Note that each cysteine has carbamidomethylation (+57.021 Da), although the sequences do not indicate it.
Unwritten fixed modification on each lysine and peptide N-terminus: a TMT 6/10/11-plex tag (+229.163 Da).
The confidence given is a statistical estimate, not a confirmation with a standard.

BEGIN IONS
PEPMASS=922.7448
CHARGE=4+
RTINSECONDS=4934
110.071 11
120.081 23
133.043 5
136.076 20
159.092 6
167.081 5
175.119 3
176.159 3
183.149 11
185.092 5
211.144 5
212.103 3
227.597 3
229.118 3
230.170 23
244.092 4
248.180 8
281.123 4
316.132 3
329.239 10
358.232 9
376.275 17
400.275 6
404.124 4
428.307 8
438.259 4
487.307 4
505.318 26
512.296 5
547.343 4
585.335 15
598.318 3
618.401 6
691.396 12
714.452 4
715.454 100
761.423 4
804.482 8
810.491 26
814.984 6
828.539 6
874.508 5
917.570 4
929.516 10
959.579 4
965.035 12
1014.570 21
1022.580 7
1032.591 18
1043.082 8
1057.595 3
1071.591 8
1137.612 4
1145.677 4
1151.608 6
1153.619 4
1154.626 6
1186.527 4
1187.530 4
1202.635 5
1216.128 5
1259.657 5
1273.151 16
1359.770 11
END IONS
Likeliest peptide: VAFSGILDIVDIRNDAVGGCENPSMIPIEK
Confidence in the match: confident
Other possibilities: none in contention
PTMs: only the fixed ones
Elemental formula: C156[13C]8H269N39[15N]2O50S2
Monoisotopic mass: 3686.9417 Da
Error: +2.3 ppm
Share of listed intensity explained: 71%
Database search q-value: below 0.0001
Organism: Mus musculus
Observed mass: 3686.950 Da
Fragment annotation: imm. F (120.08), imm. C(cam) (133.04), int. PS-H2O (167.08), int. IP-CO (183.15), int. PS (185.09), int. IP (211.14), int. NP (212.10), int. LD (229.12), cleaved tag (230.17), int. EN (244.09), int. PSM (316.13), b1 (329.24), y4²⁺ (358.23), y1 (376.28), b2 (400.28), int. CEN (404.12), y2-H2O (487.31), y2 (505.32), b3 (547.34), y3 (618.40), b5 (691.40), y4 (715.45), b6 (804.48), b13²⁺ (814.98), y5 (828.54), b7 (917.57), b15²⁺ (929.52), y6 (959.58), b16²⁺ (965.04), b17²⁺ (1014.57), b8 (1032.59), b18²⁺ (1043.08), b19²⁺ (1071.59), b9 (1145.68), b20²⁺ (1151.61), b21²⁺ (1216.13), b22²⁺ (1273.15), b11 (1359.77)

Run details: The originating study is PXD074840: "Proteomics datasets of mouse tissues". The sample material stems from Mus musculus. The sample: strain: C57BL/6N; sex: male and female mixed in TMT set. For digestion, trypsin was used. Fragmentation was carried out by HCD, with Orbitrap Exploris 240 as the instrument.